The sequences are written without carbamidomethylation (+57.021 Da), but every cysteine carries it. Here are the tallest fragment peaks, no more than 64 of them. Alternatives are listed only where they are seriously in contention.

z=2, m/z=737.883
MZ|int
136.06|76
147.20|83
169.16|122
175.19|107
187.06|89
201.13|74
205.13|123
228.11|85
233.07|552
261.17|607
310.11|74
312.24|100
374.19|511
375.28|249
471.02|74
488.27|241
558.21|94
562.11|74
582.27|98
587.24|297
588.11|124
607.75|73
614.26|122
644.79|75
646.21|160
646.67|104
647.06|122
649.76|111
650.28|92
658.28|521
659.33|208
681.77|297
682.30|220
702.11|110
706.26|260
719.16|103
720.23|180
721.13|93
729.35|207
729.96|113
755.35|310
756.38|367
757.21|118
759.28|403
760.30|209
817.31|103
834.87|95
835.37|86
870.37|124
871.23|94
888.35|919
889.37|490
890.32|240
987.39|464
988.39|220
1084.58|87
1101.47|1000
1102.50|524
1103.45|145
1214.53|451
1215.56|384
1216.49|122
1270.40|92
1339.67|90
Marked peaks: 175.19 y1, 658.28 y6, 759.28 y7, 888.35 y8, 987.39 y9, 1101.47 y10, 1214.53 y11, 607.75 y11++, 261.17 b2, 374.19 b3, 488.27 b4, 587.24 b5, 817.31 b7, 870.37 y8-H2O, 471.02 b4-NH3, 233.07 a2, 588.11 b5 M+1, 659.33 y6 M+1, 760.30 y7 M+1, 889.37 y8 M+1, 988.39 y9 M+1, 1102.50 y10 M+1, 1215.56 y11 M+1
First choice: M[Oxidation]LLNVETPADVTR (confident)
Mods: oxidation on M1; Theoretical neutral mass: 1473.7497 Da; Intensity explained: 61%; Cleavages seen: 7 of 12; Species: Mus musculus; Observed mass: 1473.751 Da

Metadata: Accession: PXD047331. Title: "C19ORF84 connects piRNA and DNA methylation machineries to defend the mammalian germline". The sample is from Mus musculus. The protein sample was treated with trypsin for digestion. Instrument: Orbitrap Fusion Lumos; fragmentation: HCD. MS2 resolution: low (0.5 m/z tolerance).